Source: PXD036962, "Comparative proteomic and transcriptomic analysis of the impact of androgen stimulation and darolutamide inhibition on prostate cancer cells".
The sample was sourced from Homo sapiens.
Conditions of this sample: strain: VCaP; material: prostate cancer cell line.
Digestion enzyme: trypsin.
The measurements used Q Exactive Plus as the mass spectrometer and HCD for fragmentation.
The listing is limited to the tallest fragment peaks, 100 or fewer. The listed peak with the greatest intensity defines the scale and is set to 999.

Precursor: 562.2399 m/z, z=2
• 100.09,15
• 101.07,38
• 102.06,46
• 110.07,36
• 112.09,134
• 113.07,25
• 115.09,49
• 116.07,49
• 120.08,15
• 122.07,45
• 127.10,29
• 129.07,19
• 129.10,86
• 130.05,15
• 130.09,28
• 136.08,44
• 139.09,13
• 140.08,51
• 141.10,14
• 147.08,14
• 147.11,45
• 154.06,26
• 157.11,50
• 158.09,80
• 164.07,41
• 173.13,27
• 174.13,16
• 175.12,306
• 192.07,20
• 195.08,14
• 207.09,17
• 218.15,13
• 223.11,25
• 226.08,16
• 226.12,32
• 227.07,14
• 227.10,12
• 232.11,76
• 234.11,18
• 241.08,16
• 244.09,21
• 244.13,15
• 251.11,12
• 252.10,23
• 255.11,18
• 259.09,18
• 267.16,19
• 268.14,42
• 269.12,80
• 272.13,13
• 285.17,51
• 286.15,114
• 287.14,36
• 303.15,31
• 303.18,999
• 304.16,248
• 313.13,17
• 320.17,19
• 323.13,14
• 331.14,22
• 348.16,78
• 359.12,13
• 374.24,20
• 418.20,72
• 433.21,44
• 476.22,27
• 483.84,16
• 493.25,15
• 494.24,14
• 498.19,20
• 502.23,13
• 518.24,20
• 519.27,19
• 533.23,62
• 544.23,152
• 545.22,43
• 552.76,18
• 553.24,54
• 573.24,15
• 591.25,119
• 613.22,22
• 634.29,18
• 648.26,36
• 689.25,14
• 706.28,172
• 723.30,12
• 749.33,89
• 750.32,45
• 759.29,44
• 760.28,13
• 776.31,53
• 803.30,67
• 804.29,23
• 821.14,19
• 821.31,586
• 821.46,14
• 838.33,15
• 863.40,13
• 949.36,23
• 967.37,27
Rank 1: (fo)-YRQDDDQR, 0.85 or none of these, 0.15
Chemical formula: C44H66N16O19; Monoisotopic mass: 1122.4690 Da; Mass error: -3.4 ppm; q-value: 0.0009; Organism: Homo sapiens; Observed mass: 1122.465 Da; Stretches of unproven order: none
Assignments: 101.07: immonium Q | 112.09: immonium R-17 | 136.08: immonium Y | 157.11: y1-18 | 158.09: y1-17 | 164.07: a1 | 175.12: y1 | 192.07: b1 | 244.09: internal-QD | 285.17: y2-18 | 286.15: y2-17 | 303.18: y2 | 320.17: a2 | 331.14: b2-17 | 348.16: b2 | 359.12: internal-QDD | 418.20: y3 | 476.22: b3 | 533.23: y4 | 553.24: parent-18^2+ | 573.24: b4-18 | 591.25: b4 | 648.26: y5 | 689.25: b5-17 | 706.28: b5 | 759.29: y6-17 | 776.31: y6 | 803.30: b6-18 | 821.31: b6 | 949.36: b7